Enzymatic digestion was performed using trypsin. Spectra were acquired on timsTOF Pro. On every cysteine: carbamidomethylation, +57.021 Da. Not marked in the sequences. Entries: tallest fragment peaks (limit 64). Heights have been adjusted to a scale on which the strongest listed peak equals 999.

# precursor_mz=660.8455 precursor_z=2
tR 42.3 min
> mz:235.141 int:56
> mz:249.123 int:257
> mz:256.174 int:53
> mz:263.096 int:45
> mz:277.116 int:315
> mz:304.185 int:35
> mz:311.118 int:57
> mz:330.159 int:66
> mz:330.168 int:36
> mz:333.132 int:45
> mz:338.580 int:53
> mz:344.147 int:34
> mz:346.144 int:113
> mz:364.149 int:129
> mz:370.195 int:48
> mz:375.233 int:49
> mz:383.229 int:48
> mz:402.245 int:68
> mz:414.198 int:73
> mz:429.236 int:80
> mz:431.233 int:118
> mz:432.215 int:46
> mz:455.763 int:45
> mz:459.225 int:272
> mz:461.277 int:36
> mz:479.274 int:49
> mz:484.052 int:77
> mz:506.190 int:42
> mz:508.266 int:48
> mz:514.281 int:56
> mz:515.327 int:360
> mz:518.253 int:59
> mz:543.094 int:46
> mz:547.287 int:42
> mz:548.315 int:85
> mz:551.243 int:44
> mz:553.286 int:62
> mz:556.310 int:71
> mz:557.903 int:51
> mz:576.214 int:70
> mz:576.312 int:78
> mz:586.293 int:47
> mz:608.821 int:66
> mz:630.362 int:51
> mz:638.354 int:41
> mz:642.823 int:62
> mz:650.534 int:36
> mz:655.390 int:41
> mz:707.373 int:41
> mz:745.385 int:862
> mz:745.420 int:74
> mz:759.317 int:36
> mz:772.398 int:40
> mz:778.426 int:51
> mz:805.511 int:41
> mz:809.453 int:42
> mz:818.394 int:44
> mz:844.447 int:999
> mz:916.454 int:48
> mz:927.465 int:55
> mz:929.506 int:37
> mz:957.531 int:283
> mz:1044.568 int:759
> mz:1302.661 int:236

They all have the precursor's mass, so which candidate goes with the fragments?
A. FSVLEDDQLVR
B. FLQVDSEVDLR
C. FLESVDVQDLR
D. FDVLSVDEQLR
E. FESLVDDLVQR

Choice E, FESLVDDLVQR. b and y ions that find a matching peak: 4 for A, 0 for B, 4 for C, 0 for D and 11 for E.

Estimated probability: 0.99
Fragment assignments: 249.123 = a2; 277.116 = b2; 330.168 = int(ESL); 344.147 = int(DDL); 346.144 = b3-18; 364.149 = b3; 402.245 = y3; 429.236 = int(ESLV); 459.225 = b4-18; 479.274 = y8(2+); 514.281 = y9-17(2+); 515.327 = y4; 576.312 = b5; 630.362 = y5; 745.385 = y6; 844.447 = y7; 957.531 = y8; 1044.568 = y9